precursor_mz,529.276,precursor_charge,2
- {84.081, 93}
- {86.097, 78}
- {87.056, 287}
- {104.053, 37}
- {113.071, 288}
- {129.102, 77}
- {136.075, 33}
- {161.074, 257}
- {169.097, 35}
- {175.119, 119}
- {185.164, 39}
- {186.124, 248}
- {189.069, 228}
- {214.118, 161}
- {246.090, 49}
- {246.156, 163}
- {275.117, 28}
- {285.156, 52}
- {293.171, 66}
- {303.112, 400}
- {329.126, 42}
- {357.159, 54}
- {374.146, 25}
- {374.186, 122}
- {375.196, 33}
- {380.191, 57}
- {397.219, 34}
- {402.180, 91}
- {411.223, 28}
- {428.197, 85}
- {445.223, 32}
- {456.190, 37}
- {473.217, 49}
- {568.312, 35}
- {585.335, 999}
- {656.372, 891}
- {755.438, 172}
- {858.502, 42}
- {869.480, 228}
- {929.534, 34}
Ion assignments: 175.119 [y1], 246.156 [y2], 375.196 [y3], 585.335 [y5], 293.171 [y5²⁺], 656.372 [y6], 755.438 [y7], 869.480 [y8], 189.069 [b2], 303.112 [b3], 402.180 [b4], 473.217 [b5], 568.312 [y5-NH3], 456.190 [b5-NH3], 161.074 [a2], 275.117 [a3], 374.186 [a4], 445.223 [a5], 169.097 [int(AP)], 186.124 [int(NV-CO)], 214.118 [int(NV)], 246.090 [int(MN)], 285.156 [int(NVA)], 411.223 [int(APIE)], 86.097 [imm(L/I)], 87.056 [imm(N)], 104.053 [imm(M)]
Likeliest peptide: GMNVAPIEAR [99%]
PTMs: none
Monoisotopic mass: 1056.5386 Da
Matched intensity: 85%
Bonds covered: 7 of 9
From protein: Ribose-phosphate pyrophosphokinase (prs, A1B8P5)
Position in protein: 31-40
Order not shown by the fragments: G1-M2, P6-I7

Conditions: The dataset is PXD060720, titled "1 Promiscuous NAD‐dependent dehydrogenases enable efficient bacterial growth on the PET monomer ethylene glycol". Material from Paracoccus denitrificans SD1 was analysed. Conditions of this sample: material: cells. Cleaved with trypsin. The mass spectrometer used was Orbitrap Exploris 480, with HCD as the fragmentation method.